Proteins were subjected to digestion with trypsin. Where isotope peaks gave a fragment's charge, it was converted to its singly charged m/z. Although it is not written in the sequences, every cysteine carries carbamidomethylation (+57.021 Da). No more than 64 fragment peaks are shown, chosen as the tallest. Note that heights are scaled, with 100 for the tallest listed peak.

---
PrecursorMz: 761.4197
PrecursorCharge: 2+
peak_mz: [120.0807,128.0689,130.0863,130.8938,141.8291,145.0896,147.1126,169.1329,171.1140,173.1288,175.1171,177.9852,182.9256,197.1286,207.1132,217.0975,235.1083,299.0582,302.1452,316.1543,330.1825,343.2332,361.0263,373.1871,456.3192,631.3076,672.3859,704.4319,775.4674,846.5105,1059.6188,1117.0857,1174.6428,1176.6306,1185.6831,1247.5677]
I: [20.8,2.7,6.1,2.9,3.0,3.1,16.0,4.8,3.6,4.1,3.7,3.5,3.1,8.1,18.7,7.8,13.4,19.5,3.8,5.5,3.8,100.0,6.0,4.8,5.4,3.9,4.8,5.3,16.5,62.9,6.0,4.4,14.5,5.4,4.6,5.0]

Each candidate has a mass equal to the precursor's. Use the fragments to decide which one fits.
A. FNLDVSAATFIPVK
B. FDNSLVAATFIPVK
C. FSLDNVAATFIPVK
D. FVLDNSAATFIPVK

Answer: C
Number of matched b and y ions: 6 for A, 6 for B, 9 for C and 6 for D.

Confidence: near certain, 99%
Annotation:
* 120.0807 = immonium F
* 130.0863 = y1-NH3
* 147.1126 = y1
* 169.1329 = int(PV-CO)
* 171.1140 = int(VA)
* 197.1286 = int(PV)
* 207.1132 = a2
* 217.0975 = b2-H2O
* 235.1083 = b2
* 330.1825 = b3-H2O
* 343.2332 = y3
* 456.3192 = y4
* 704.4319 = y6
* 775.4674 = y7
* 846.5105 = y8
* 1059.6188 = y10
* 1174.6428 = y11